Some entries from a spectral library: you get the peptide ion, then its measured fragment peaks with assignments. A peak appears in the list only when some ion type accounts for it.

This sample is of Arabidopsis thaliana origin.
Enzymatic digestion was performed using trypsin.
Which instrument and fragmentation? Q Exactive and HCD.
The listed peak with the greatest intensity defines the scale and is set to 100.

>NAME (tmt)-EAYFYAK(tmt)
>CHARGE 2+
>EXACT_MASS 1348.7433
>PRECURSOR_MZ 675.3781
991.543=22.3% [y(6)],974.502=17.9% [y(6)-NH3],
920.501=16.4% [y(5)],903.444=23.4% [b(5)],
875.449=12.1% [a(5)],757.442=29.1% [y(4)],
740.383=34.1% [b(4)],712.383=10.0% [a(4)],
610.373=30.8% [y(3)],593.313=33.1% [b(3)],
565.319=12.5% [a(3)],447.312=30.1% [y(2)],
430.247=31.3% [b(2)],402.254=10.5% [a(2)],
376.275=65.5% [y(1)],359.211=44.0% [b(1)],
331.217=13.8% [a(1)],230.170=100.0% [whole tag]
Match probability: 99%